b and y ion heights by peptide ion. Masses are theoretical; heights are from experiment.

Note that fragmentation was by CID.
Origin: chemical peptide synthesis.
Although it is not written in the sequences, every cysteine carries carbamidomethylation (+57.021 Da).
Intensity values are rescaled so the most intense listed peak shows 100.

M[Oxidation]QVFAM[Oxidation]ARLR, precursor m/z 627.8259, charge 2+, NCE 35
175.1190 | 3 (y1)
276.1013 | 51 (b2)
288.2030 | 16 (y2)
367.2105 | 44 (y6(2+))
375.1697 | 75 (b3)
444.3041 | 34 (y3)
484.2281 | 22 (b8(2+))
490.2789 | 28 (y8(2+))
515.3412 | 65 (y4)
522.2381 | 62 (b4)
540.7701 | 58 (b9(2+))
554.3082 | 53 (y9(2+))
593.2752 | 78 (b5)
662.3766 | 26 (y5)
740.3106 | 29 (b6)
811.3477 | 21 (b7)
880.4822 | 51 (y7)
967.4488 | 18 (b8)
979.5506 | 7 (y8)
1080.5328 | 100 (b9)
1107.6091 | 64 (y9)

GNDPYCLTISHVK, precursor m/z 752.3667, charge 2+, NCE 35
246.1812 | 1 (y2)
287.0986 | 1 (b3)
383.2401 | 3 (y3)
384.1514 | 2 (b4)
399.2476 | 1 (y7(2+))
470.2722 | 15 (y4)
479.2629 | 1 (y8(2+))
547.2147 | 3 (b5)
560.7946 | 2 (y9(2+))
583.3562 | 7 (y5)
609.3210 | 100 (y10(2+))
629.7797 | 1 (b11(2+))
666.8345 | 23 (y11(2+))
679.3139 | 1 (b12(2+))
684.4039 | 15 (y6)
707.2454 | 5 (b6)
723.8559 | 1 (y12(2+))
797.4880 | 9 (y7)
820.3294 | 6 (b7)
921.3771 | 3 (b8)
957.5186 | 12 (y8)
1034.4612 | 5 (b9)
1120.5819 | 4 (y9)
1121.4932 | 4 (b10)
1217.6348 | 8 (y10)
1258.5521 | 3 (b11)
1332.6616 | 1 (y11)
1357.6205 | 5 (b12)

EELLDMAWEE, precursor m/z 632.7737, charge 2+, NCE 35
259.0925 | 14 (b2)
277.1030 | 13 (y2)
372.1765 | 4 (b3)
463.1823 | 41 (y3)
485.2606 | 15 (b4)
534.2195 | 93 (y4)
600.2875 | 39 (b5)
665.2599 | 22 (y5)
731.3280 | 100 (b6)
780.2869 | 25 (y6)
802.3651 | 47 (b7)
893.3710 | 7 (y7)
988.4445 | 49 (b8)
1006.4550 | 1 (y8)
1117.4871 | 32 (b9)
1135.4976 | 16 (y9)

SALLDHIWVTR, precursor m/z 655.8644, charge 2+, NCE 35
272.1605 | 25 (b3)
276.1666 | 12 (y2)
319.1689 | 1 (b6(2+))
375.2350 | 18 (y3)
385.2445 | 4 (b4)
406.2323 | 15 (y6(2+))
463.7458 | 11 (y7(2+))
500.2715 | 12 (b5)
518.2847 | 1 (b9(2+))
520.2878 | 28 (y8(2+))
561.3143 | 94 (y4)
568.8086 | 2 (b10(2+))
576.8298 | 79 (y9(2+))
612.3484 | 16 (y10(2+))
637.3304 | 33 (b6)
674.3984 | 43 (y5)
750.4145 | 45 (b7)
811.4573 | 87 (y6)
926.4843 | 100 (y7)
936.4938 | 19 (b8)
1035.5621 | 16 (b9)
1039.5684 | 42 (y8)
1136.6099 | 5 (b10)
1152.6523 | 8 (y9)
1223.6896 | 1 (y10)

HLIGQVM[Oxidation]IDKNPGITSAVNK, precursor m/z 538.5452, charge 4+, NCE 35
211.1315 | 1 (b4(2+))
216.1343 | 1 (y4(2+))
251.1503 | 2 (b2)
259.6503 | 1 (y5(2+))
261.1557 | 3 (y2)
275.1608 | 2 (b5(2+))
310.1741 | 19 (y6(2+))
324.6950 | 6 (b6(2+))
360.2242 | 8 (y3)
364.2343 | 2 (b3)
366.7162 | 8 (y7(2+))
376.8839 | 1 (y11(3+))
384.5462 | 2 (b10(3+))
395.2269 | 1 (y8(2+))
398.2127 | 20 (b7(2+))
415.2262 | 1 (y12(3+))
421.2558 | 2 (b4)
422.5605 | 2 (b11(3+))
431.2613 | 14 (y4)
443.7533 | 9 (y9(2+))
452.9209 | 2 (y13(3+))
454.7548 | 11 (b8(2+))
454.9115 | 11 (b12(3+))
473.9186 | 48 (b13(3+))
500.7747 | 4 (y10(2+))
511.6133 | 34 (b14(3+))
512.2682 | 19 (b9(2+))
518.2933 | 54 (y5)
545.2958 | 11 (b15(3+))
549.3143 | 15 (b5)
564.8222 | 2 (y11(2+))
574.3065 | 2 (b16(3+))
576.3157 | 5 (b10(2+))
577.6417 | 1 (y16(3+))
596.6489 | 1 (y17(3+))
619.3409 | 59 (y6)
622.3357 | 14 (y12(2+))
631.0084 | 6 (b18(3+))
633.3372 | 28 (b11(2+))
634.3436 | 7 (y18(3+))
648.3828 | 14 (b6)
669.0227 | 4 (b19(3+))
672.0382 | 1 (y19(3+))
678.8777 | 28 (y13(2+))
681.8635 | 1 (b12(2+))
710.3743 | 100 (b13(2+))
732.4250 | 12 (y7)
752.3954 | 16 (y14(2+))
766.9163 | 46 (b14(2+))
789.4465 | 2 (y8)
795.4182 | 6 (b7)
817.4402 | 6 (b15(2+))
860.9562 | 1 (b16(2+))
886.4993 | 1 (y9)
894.4697 | 1 (y17(2+))
896.4747 | 1 (b17(2+))
908.5023 | 1 (b8)
946.0089 | 1 (b18(2+))
1007.5537 | 1 (y19(2+))
1023.5292 | 1 (b9)
1128.6372 | 1 (y11)
1265.6671 | 1 (b11)

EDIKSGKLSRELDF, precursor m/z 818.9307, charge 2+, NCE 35
245.0768 | 1 (b2)
281.1132 | 1 (y2)
358.1609 | 1 (b3)
394.1973 | 1 (y3)
440.2322 | 1 (y7(2+))
479.7638 | 1 (b9(2+))
486.2558 | 1 (b4)
504.2797 | 1 (y8(2+))
532.7904 | 1 (y9(2+))
557.8144 | 6 (b10(2+))
573.2878 | 4 (b5)
576.3064 | 4 (y10(2+))
622.3357 | 4 (b11(2+))
630.3093 | 1 (b6)
640.3539 | 10 (y11(2+))
678.8777 | 28 (b12(2+))
679.3409 | 28 (y5)
696.8959 | 81 (y12(2+))
736.3912 | 100 (b13(2+))
754.4094 | 22 (y13(2+))
758.4043 | 6 (b7)
766.3730 | 18 (y6)
871.4883 | 2 (b8)
879.4570 | 9 (y7)
958.5204 | 1 (b9)
1007.5520 | 3 (y8)
1064.5735 | 12 (y9)
1114.6215 | 3 (b10)
1151.6055 | 23 (y10)
1243.6641 | 1 (b11)
1279.7004 | 2 (y11)
1392.7845 | 1 (y12)
1471.7751 | 1 (b13)

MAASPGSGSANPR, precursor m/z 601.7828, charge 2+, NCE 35
175.1190 | 4 (y1)
203.0849 | 1 (b2)
272.1717 | 100 (y2)
274.1220 | 4 (b3)
361.1540 | 4 (b4)
373.1830 | 5 (y8(2+))
386.2146 | 2 (y3)
421.7094 | 2 (y9(2+))
457.2518 | 46 (y4)
458.2068 | 9 (b5)
536.2625 | 6 (y12(2+))
544.2838 | 13 (y5)
602.2603 | 3 (b7)
659.2817 | 20 (b8)
746.3138 | 1 (b9)
817.3509 | 1 (b10)
842.4115 | 11 (y9)
929.4435 | 1 (y10)
931.3938 | 82 (b11)
1028.4465 | 4 (b12)
1071.5178 | 1 (y12)

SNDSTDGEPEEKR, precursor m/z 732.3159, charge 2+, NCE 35
303.2139 | 14 (y2)
317.1092 | 6 (b3)
404.1412 | 3 (b4)
432.2565 | 9 (y3)
480.2251 | 1 (y8(2+))
505.1889 | 3 (b5)
530.7489 | 3 (y9(2+))
561.2991 | 4 (y4)
574.2650 | 48 (y10(2+))
620.2158 | 17 (b6)
631.7784 | 32 (y11(2+))
645.2600 | 1 (b12(2+))
658.3519 | 100 (y5)
677.2373 | 5 (b7)
806.2799 | 9 (b8)
844.4159 | 70 (y7)
959.4429 | 19 (y8)
1032.3752 | 3 (b10)
1060.4906 | 14 (y9)
1147.5226 | 5 (y10)
1161.4178 | 7 (b11)
1262.5496 | 3 (y11)
1289.5128 | 3 (b12)

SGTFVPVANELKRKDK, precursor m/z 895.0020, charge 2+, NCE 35
262.1397 | 1 (y2)
390.2347 | 2 (y3)
393.1768 | 7 (b4)
492.2453 | 10 (b5)
546.3358 | 8 (y4)
551.3224 | 1 (y9(2+))
589.2980 | 1 (b6)
622.3377 | 1 (b12(2+))
649.3830 | 24 (y11(2+))
674.4308 | 4 (y5)
688.3665 | 1 (b7)
698.9172 | 10 (y12(2+))
759.4036 | 2 (b8)
764.4357 | 30 (b14(2+))
772.4514 | 6 (y13(2+))
787.5148 | 6 (y6)
821.9492 | 100 (b15(2+))
822.9752 | 22 (y14(2+))
851.4860 | 6 (y15(2+))
873.4465 | 8 (b9)
916.5574 | 2 (y7)
1002.4891 | 3 (b10)
1030.6003 | 6 (y8)
1101.6375 | 9 (y9)
1115.5731 | 2 (b11)
1200.7059 | 3 (y10)
1243.6681 | 1 (b12)
1297.7587 | 100 (y11)
1396.8270 | 2 (y12)
1399.7692 | 3 (b13)
1527.8641 | 1 (b14)
1543.8955 | 1 (y13)
1642.8911 | 1 (b15)
1644.9431 | 1 (y14)

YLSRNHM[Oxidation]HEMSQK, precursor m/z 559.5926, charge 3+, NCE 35
275.1714 | 3 (y2)
277.1547 | 5 (b2)
362.2034 | 4 (y3)
364.1867 | 2 (b3)
380.1763 | 9 (y6(2+))
386.1985 | 17 (b6(2+))
453.6940 | 31 (y7(2+))
459.7162 | 9 (b7(2+))
493.2439 | 16 (y4)
520.2878 | 19 (b4)
522.2235 | 17 (y8(2+))
579.2449 | 9 (y9(2+))
592.7669 | 20 (b9(2+))
622.2865 | 7 (y5)
634.3307 | 8 (b5)
658.2872 | 13 (b10(2+))
700.8115 | 100 (y11(2+))
701.8032 | 20 (b11(2+))
757.3536 | 66 (y12(2+))
759.3454 | 19 (y6)
765.8325 | 21 (b12(2+))
771.3896 | 20 (b6)
906.3808 | 4 (y7)
918.4250 | 5 (b7)
1184.5266 | 2 (b9)

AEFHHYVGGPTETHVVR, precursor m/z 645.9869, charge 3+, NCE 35
187.1315 | 1 (y3(2+))
201.0870 | 2 (b2)
243.1108 | 1 (b4(2+))
255.6610 | 9 (y4(2+))
274.1874 | 12 (y2)
348.1554 | 1 (b3)
370.7061 | 3 (y6(2+))
373.2558 | 22 (y3)
393.1719 | 9 (b6(2+))
421.2299 | 4 (y7(2+))
442.7061 | 13 (b7(2+))
471.2169 | 5 (b8(2+))
485.2143 | 29 (b4)
510.3147 | 42 (y4)
526.7778 | 39 (y10(2+))
548.2540 | 5 (b10(2+))
576.3120 | 18 (y11(2+))
598.7778 | 7 (b11(2+))
611.3624 | 52 (y5)
622.2732 | 26 (b5)
657.8437 | 20 (y12(2+))
663.2991 | 11 (b12(2+))
726.3731 | 100 (y13(2+))
740.4050 | 38 (y6)
782.3524 | 20 (b14(2+))
785.3365 | 32 (b6)
794.9026 | 25 (y14(2+))
831.8866 | 20 (b15(2+))
841.4526 | 25 (y7)
868.4368 | 32 (y15(2+))
881.4208 | 25 (b16(2+))
884.4050 | 43 (b7)
932.9581 | 1 (y16(2+))
938.5054 | 20 (y8)
941.4265 | 17 (b8)
995.5269 | 9 (y9)
998.4479 | 40 (b9)
1052.5483 | 39 (y10)
1095.5006 | 1 (b10)
1151.6167 | 12 (y11)
1196.5483 | 1 (b11)
1314.6801 | 3 (y12)
1325.5909 | 4 (b12)
1426.6385 | 2 (b13)
1451.7390 | 1 (y13)
1563.6975 | 1 (b14)